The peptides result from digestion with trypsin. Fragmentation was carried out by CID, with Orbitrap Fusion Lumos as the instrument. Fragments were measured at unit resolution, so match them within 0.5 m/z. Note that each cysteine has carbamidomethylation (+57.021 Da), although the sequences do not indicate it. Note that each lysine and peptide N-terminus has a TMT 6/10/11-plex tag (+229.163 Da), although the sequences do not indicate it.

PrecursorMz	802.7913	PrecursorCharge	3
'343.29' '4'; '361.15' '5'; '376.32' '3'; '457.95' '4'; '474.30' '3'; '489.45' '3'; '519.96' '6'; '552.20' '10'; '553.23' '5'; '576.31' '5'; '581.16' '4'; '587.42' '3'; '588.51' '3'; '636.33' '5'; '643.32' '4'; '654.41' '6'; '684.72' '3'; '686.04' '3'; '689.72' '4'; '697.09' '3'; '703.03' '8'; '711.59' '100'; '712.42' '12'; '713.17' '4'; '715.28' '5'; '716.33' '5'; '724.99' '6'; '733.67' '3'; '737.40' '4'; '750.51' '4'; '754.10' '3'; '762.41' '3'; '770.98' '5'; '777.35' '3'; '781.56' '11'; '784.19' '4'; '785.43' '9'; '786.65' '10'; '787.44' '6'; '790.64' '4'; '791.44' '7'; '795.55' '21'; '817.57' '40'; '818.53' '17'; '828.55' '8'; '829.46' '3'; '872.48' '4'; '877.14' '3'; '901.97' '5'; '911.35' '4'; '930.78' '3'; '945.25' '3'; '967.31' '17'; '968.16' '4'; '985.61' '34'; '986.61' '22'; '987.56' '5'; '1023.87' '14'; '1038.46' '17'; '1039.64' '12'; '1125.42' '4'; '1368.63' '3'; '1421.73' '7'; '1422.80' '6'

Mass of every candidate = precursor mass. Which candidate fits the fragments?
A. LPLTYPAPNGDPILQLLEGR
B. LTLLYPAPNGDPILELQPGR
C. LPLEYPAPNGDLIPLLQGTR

It's A: LPLTYPAPNGDPILQLLEGR.

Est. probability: 0.99
Assigned peaks: 343.29 = b1, 361.15 = y3, 474.30 = y4, 587.42 = y5, 636.33 = b4-H2O, 654.41 = b4, 711.59 = y13²⁺, 715.28 = y6, 786.65 = y15-H2O²⁺, 795.55 = y15²⁺, 817.57 = b5, 818.53 = b5 isotope, 828.55 = y7, 829.46 = y7 isotope, 877.14 = y16²⁺, 967.31 = b16²⁺, 985.61 = b7, 986.61 = b7 isotope, 1023.87 = b17²⁺ or y19-H2O²⁺, 1038.46 = y9, 1039.64 = y9 isotope, 1368.63 = b11, 1421.73 = y13, 1422.80 = y13 isotope